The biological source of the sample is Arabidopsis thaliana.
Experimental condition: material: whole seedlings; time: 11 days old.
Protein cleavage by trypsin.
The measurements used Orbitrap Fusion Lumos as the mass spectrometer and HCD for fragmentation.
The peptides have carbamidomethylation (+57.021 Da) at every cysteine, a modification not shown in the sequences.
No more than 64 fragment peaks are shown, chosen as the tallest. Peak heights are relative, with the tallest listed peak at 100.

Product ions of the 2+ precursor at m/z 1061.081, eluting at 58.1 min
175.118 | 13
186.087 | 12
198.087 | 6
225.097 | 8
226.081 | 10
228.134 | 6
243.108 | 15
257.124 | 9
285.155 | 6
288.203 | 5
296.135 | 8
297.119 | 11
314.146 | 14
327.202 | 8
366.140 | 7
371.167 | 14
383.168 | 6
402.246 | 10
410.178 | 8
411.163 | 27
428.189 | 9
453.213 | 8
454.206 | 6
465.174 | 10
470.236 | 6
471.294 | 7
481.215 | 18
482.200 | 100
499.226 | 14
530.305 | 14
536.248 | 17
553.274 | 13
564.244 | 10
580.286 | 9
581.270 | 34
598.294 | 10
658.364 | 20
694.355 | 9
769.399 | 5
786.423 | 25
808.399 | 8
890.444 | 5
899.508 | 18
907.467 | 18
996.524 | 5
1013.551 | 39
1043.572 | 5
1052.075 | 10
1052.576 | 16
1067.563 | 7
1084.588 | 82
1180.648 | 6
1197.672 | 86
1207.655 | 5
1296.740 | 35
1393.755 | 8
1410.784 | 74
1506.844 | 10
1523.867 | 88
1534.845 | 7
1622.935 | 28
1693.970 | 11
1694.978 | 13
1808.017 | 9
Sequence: QNANAVLNVIANLQQQNLR
Confidence in the match: 0.99
Mods: none | Calculated monoisotopic mass: 2120.1450 Da | Share of listed intensity explained: 90% | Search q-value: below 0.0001 | Protein's organism: Arabidopsis thaliana | Observed mass: 2120.147 Da | Residues the ladder does not order: Q1-N2
Interpreted peaks: 175.118 [y1], 186.087 [internal-NA], 225.097 [b2-H2O], 226.081 [b2-NH3], 228.134 [internal-LN], 243.108 [b2], 257.124 [internal-QQ], 285.155 [internal-NAV], 288.203 [y2], 296.135 [b3-H2O], 297.119 [b3-NH3], 314.146 [b3], 327.202 [internal-VLN], 371.167 [internal-QQN], 402.246 [y3], 410.178 [b4-H2O], 411.163 [b4-NH3], 428.189 [b4], 481.215 [b5-H2O], 482.200 [b5-NH3], 499.226 [b5], 530.305 [y4], 580.286 [b6-H2O], 581.270 [b6-NH3], 598.294 [b6], 658.364 [y5], 694.355 [b7-NH3], 769.399 [y6-NH3], 786.423 [y6], 808.399 [b8-NH3], 899.508 [y7], 907.467 [b9-NH3], 996.524 [y8-NH3], 1013.551 [y8], 1052.075 [precursor-H2O 2+], 1052.576 [precursor-NH3 2+], 1067.563 [y9-NH3], 1084.588 [y9], 1180.648 [y10-NH3], 1197.672 [y10], 1296.740 [y11], 1393.755 [y12-NH3], 1410.784 [y12], 1506.844 [y13-NH3], 1523.867 [y13], 1622.935 [y14], 1693.970 [y15], 1694.978 [y15 13C], 1808.017 [y16]